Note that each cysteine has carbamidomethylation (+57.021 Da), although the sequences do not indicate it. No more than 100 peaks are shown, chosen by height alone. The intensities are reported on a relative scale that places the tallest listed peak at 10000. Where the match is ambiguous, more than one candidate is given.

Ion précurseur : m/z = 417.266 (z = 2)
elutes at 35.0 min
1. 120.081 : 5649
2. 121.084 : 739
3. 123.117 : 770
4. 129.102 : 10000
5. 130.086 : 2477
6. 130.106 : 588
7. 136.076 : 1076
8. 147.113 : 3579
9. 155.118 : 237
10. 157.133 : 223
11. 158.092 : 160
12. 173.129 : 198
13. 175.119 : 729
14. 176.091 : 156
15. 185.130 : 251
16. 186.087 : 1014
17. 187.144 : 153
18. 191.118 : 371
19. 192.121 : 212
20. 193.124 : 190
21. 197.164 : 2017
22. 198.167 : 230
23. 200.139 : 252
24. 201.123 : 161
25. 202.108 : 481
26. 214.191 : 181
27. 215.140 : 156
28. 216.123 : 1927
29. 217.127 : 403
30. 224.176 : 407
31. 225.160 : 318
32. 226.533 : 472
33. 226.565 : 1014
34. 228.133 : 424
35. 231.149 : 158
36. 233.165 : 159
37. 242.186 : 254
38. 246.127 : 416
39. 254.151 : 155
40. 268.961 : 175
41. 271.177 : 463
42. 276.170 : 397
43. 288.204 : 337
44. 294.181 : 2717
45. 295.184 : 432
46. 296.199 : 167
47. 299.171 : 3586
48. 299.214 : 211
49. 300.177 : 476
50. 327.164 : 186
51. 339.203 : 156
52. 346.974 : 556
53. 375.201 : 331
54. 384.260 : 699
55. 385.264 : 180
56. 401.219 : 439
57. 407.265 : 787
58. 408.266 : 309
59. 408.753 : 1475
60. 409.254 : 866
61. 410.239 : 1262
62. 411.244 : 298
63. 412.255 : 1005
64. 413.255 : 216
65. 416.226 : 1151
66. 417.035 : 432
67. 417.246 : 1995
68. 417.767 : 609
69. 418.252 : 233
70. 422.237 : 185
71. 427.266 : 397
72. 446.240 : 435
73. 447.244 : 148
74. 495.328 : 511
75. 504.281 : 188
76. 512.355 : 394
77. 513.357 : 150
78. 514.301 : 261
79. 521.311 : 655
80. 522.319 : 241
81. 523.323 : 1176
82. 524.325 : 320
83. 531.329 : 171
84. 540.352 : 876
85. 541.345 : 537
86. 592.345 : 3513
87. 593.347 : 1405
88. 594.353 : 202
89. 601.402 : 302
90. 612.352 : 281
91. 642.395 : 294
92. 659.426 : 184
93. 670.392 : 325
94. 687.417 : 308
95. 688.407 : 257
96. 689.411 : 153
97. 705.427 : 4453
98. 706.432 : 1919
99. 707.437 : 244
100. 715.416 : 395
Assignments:
  147.11 y1+
  294.18 y2+
  407.27 y3+
  521.31 y4+
  592.35 y5+
  705.43 y6+
  242.19 b2+
  427.27 b4+
  540.35 b5+
  687.42 b6+
  129.10 y1-H2O+
  130.09 y1-NH3+
  276.17 y2-H2O+
  504.28 y4-NH3+
  688.41 y6-NH3+
  224.18 b2-H2O+
  225.16 b2-NH3+
  296.20 b3-NH3+
  410.24 b4-NH3+
  523.32 b5-NH3+
  670.39 b6-NH3+
  214.19 a2+
  512.36 a5+
  659.43 a6+
  408.75 precursor-NH3++
  157.13 internal-LA-CO
  158.09 internal-AN-CO
  185.13 internal-LA
  186.09 internal-AN
  200.14 internal-NL-CO
  228.13 internal-NL
  299.17 internal-LAN
  375.20 internal-NLF
  412.26 internal-LANL
  446.24 internal-ANLF
  120.08 immonium F
  121.08 immonium F M+1
  130.11 y1-H2O+ M+1
  295.18 y2+ M+1
  300.18 internal-LAN M+1
  408.27 y3+ M+1
  409.25 precursor-NH3++ M+1
  411.24 b4-NH3+ M+1
  413.26 internal-LANL M+1
  447.24 internal-ANLF M+1
  513.36 a5+ M+1
  522.32 y4+ M+1
  524.33 b5-NH3+ M+1
  593.35 y5+ M+1
  594.35 y5+ M+2
  689.41 y6-NH3+ M+1
  706.43 y6+ M+1
  707.44 y6+ M+2
Best match: KLANLFK [almost certain, 99%]
Chemical formula: C40H68N10O9
Calculated monoisotopic mass: 832.5171 Da
Intensity explained: 72%
Bond coverage: 6 of 6
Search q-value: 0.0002
Source protein: Rubrerythrin (CBS1_00155, A0ABX5QPG5)
Protein's organism: Fervidobacterium changbaicum
Stretches of unproven order: none

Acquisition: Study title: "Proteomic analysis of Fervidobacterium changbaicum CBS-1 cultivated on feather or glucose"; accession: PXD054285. The sample comes from Fervidobacterium changbaicum. Sample conditions: strain: CBS-1; genome: CP026721. Proteins were subjected to digestion with trypsin. Mass spectrometer used: Orbitrap Exploris 480.